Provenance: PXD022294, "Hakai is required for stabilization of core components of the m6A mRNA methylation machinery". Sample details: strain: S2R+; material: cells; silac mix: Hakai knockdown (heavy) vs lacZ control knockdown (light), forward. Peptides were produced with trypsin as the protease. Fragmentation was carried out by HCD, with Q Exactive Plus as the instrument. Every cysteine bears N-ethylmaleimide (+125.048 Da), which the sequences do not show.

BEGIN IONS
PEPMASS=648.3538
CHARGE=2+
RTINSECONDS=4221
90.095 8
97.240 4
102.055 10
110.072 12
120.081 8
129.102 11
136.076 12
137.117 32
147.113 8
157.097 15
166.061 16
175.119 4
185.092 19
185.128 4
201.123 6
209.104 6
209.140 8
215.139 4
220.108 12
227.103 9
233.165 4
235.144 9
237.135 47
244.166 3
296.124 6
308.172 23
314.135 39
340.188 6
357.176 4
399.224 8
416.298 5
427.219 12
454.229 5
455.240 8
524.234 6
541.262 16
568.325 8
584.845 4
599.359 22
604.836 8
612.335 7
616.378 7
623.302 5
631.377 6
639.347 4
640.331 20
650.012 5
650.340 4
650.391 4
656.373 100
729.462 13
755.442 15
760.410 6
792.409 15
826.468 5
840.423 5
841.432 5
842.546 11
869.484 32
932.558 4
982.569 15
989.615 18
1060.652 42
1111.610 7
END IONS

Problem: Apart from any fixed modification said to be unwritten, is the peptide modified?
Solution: No reportable modification.

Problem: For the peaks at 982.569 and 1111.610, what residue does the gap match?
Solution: A difference of 129.041 is observed; it matches glutamate (E), residue mass 129.043.

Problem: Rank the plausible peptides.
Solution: SPELNVPGNAGLK (99%)

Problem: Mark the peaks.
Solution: 147.113 -> y1, 656.373 -> y7, 755.442 -> y8, 869.484 -> y9, 982.569 -> y10, 1111.610 -> y11, 604.836 -> y12^2+, 185.092 -> b2, 314.135 -> b3, 427.219 -> b4, 541.262 -> b5, 640.331 -> b6, 129.102 -> y1-H2O, 296.124 -> b3-H2O, 524.234 -> b5-NH3, 623.302 -> b6-NH3, 157.097 -> a2, 399.224 -> a4, 612.335 -> a6, 639.347 -> p-H2O^2+, 227.103 -> internal-PE, 340.188 -> internal-PEL, 357.176 -> internal-ELN, 454.229 -> internal-PELN, 102.055 -> Imm-E
Apparently also in the isolation window: VHAFIIAELRK/2 at m/z 648.89, with 237.135 -> b2, 308.172 -> b3, 416.298 -> y3, 455.240 -> b4, 568.325 -> b5, 616.378 -> y5, 729.462 -> y6, 842.546 -> y7, 989.615 -> y8, 1060.652 -> y9